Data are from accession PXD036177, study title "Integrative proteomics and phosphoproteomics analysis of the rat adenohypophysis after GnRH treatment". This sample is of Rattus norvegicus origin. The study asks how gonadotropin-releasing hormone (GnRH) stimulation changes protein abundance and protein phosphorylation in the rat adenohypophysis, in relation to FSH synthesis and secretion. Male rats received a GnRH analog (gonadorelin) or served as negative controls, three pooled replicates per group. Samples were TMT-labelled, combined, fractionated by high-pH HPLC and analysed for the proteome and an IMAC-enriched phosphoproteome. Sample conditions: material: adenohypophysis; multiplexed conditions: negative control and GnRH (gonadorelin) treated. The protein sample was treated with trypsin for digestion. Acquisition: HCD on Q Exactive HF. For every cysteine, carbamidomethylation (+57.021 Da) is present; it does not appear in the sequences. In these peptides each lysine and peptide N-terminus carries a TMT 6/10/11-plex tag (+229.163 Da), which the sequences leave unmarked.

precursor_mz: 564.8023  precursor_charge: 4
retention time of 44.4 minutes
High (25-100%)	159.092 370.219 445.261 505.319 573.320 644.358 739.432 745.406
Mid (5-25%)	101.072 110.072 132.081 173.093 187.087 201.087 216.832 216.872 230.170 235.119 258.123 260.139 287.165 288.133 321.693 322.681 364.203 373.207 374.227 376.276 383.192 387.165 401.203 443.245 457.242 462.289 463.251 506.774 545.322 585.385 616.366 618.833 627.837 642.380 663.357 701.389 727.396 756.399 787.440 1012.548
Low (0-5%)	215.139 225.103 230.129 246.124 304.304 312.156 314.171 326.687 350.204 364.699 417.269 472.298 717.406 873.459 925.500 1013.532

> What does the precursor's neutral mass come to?
A neutral mass of 2255.180 Da follows from (m/z − 1.00728) × 4.

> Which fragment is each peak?
| m/z | ion |
|---|---|
| 376.276 | y1 +K |
| 505.319 | y2 +E |
| 642.380 | y3 +H |
| 321.693 | y3^2 |
| 739.432 | y4 +P |
| 370.219 | y4^2 |
| 1012.548 | y6 +SW |
| 506.774 | y6^2 |
| 627.837 | y8^2 +EL |
| 663.357 | y9^2 +A |
| 756.399 | y10^2 +W |
| 374.227 | b2 +SG |
| 445.261 | b3 +A |
| 573.320 | b4 +Q |
| 644.358 | b5 +A |
| 745.406 | b6 +T |
| 618.833 | y8-18^2 |
| 727.396 | b6-18 |
| 417.269 | a3 |
| 545.322 | a4 |
| 616.366 | a5 |
| 717.406 | a6 |
| 173.093 | int(AT) |
| 201.087 | int(AE) |
| 230.129 | int(WA-28) |
| 235.119 | int(PH) |
| 258.123 | int(WA) |
| 260.139 | int(TW-28) |
| 288.133 | int(TW) |
| 314.171 | int(AEL) |
| 387.165 | int(WAE) |
| 401.203 | int(AELS) |
| 101.072 | imm. Q |
| 110.072 | imm. H |
| 159.092 | imm. W |
| 230.170 | intact tag |

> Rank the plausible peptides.
SGAQATWAELSWPHEK
Certainty: confident
Lower-ranked matches: none close